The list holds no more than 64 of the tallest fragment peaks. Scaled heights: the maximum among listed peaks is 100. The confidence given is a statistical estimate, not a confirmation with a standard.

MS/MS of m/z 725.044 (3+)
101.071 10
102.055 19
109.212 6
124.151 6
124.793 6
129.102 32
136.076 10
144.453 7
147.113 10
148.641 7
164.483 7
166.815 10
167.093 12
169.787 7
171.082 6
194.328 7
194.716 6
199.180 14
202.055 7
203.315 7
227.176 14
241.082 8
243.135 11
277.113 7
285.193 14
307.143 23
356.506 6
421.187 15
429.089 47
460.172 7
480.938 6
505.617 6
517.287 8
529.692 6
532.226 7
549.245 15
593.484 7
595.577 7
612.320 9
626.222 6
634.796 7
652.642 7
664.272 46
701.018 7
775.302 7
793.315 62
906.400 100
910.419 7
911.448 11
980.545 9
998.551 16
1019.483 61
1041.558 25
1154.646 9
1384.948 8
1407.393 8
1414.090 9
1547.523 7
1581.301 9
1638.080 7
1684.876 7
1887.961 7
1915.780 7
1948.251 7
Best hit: [Carbamyl]-LKKLEEEQIILEDQNC[Carbamidomethyl]K
Confidence: 98%
Mods: carbamylation on the N-terminus and carbamidomethylation on C16; Theoretical neutral mass: 2172.1096 Da; Backbone bonds with an ion: 10 of 16; Protein: Myosin-9 (MYH9, P35579); Location: 973-989; Precursor neutral mass: 2172.110 Da
Labelled peaks: [(101.071, "imm Q"), (102.055, "imm E"), (129.102, "a1"), (147.113, "y1"), (199.180, "int. II-28"), (227.176, "int. II"), (243.135, "int. LE"), (285.193, "b2"), (307.143, "y2"), (421.187, "y3"), (549.245, "y4"), (664.272, "y5"), (775.302, "y6-18"), (793.315, "y6"), (906.400, "y7"), (1019.483, "y8"), (1041.558, "b8"), (1154.646, "b9")]

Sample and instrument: Source species: Homo sapiens. Conditions of this sample: clinical group: histologically normal; time: adult; material: monocytes; extract: SDS-PAGE gel protein fractionation; method: gel fractionation, LTQ Orbitrap Velos; fraction: 33. Enzyme used for proteolysis: trypsin. The fragmentation method was HCD.